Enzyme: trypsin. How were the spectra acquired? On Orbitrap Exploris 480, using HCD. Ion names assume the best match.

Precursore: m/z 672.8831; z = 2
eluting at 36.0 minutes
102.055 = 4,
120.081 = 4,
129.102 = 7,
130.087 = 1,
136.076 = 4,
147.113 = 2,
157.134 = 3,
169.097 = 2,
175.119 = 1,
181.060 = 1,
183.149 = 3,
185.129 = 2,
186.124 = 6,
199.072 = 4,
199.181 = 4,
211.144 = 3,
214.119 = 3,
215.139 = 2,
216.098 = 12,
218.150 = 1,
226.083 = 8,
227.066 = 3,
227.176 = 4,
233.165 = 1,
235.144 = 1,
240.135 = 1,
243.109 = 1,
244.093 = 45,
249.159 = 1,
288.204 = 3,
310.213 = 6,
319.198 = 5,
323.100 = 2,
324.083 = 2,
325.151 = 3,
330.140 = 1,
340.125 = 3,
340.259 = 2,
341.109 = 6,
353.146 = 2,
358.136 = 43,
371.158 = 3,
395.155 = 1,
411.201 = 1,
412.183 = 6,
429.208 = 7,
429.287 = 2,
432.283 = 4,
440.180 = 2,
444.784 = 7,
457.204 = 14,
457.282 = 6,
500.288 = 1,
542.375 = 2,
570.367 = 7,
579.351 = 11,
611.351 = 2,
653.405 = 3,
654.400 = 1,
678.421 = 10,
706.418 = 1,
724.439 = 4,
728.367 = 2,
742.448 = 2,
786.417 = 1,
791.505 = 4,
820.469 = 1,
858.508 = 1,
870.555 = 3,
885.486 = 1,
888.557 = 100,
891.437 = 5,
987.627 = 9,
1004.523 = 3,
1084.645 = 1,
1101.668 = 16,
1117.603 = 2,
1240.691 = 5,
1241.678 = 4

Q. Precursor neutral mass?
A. The m/z less the proton mass (1.00728), all multiplied by 2, is 1343.752 Da.

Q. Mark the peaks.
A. 147.113 (y1 +K), 218.150 (y2 +A), 319.198 (y3 +T), 432.283 (y4 +L), 579.351 (y5 +F), 678.421 (y6 +V), 791.505 (y7 +I), 888.557 (y8 +P), 444.784 (y8++), 987.627 (y9 +V), 1101.668 (y10 +N), 244.093 (b2 +NE), 358.136 (b3 +N), 457.204 (b4 +V), 129.102 (y1-H2O), 130.087 (y1-NH3), 1084.645 (y10-NH3), 226.083 (b2-H2O), 227.066 (b2-NH3), 340.125 (b3-H2O), 341.109 (b3-NH3), 440.180 (b4-NH3), 216.098 (a2), 330.140 (a3), 429.208 (a4), 183.149 (int(PI-CO)), 186.124 (int(NV-CO)), 211.144 (int(PI)), 214.119 (int(NV)), 215.139 (int(LT)), 310.213 (int(VPI)), 457.282 (int(PIVF)), 570.367 (int(PIVFL)), 102.055 (E immonium), 120.081 (F immonium)

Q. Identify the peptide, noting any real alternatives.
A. {"NENVPIVFLTAK": "confident"}